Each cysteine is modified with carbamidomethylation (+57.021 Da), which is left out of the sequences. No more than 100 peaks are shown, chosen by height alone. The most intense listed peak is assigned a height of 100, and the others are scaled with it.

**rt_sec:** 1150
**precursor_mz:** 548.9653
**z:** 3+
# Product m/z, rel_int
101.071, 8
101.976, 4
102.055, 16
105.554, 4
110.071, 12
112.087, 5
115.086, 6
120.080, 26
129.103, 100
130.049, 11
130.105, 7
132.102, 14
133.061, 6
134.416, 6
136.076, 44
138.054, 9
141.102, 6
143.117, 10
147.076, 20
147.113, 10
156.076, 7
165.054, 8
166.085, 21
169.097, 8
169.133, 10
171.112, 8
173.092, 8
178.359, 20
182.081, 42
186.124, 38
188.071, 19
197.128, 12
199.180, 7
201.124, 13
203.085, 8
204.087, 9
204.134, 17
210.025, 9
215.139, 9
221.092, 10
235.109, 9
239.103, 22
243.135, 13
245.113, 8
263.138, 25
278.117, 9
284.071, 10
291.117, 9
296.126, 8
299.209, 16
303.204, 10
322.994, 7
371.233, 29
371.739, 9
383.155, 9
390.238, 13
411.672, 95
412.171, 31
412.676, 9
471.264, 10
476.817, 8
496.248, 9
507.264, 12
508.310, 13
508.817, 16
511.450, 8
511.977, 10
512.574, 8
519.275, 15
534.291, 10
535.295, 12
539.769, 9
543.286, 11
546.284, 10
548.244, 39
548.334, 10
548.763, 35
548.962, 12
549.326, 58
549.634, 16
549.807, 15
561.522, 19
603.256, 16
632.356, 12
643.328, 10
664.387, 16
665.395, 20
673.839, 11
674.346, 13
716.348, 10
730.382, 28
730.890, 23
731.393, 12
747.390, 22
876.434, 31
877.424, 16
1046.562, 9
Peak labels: 147.113 [y(1)], 204.134 [y(2)], 303.204 [y(3)], 390.238 [y(4)], 519.275 [y(5)], 632.356 [y(6)], 747.390 [y(7)], 876.434 [y(8)], 673.839 [y(13)^2], 730.382 [y(14)^2], 186.124 [b(2)], 299.209 [b(3)], 507.264 [b(10)^2], 129.103 [y(1)-18], 169.097 [b(2)-17], 141.102 [b(3)-18^2], 543.286 [prec-17^3], 548.962 [prec^3], 102.055 [Imm-E], 130.105 [y(1)-18 13C], 674.346 [y(13)^2 13C], 730.890 [y(14)^2 13C], 731.393 [y(14)^2 13C2]
Best candidate: GKLGKDAVEDLESVGK
Assignment confidence: almost certain
Could also be: none
Mods: none
Molecular formula: C70H121N19O26
Monoisotopic mass: 1643.8730 Da
Error: +0.6 ppm
Bond coverage: 10 of 15
From protein: Dermcidin (DCD, P81605)
Species: Homo sapiens
Observed mass: 1643.874 Da
Residues whose order the peaks leave open: G1-K2, G4-V8

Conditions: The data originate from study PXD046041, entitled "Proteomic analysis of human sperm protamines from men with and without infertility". Biological source: Homo sapiens. Conditions of this sample: material: sperm; extract: acid-extracted protamines, gel bands of protamine 1 and 2. Enzymatic digestion was performed using chymotrypsin. Mass spectrometer used: Orbitrap Fusion Lumos.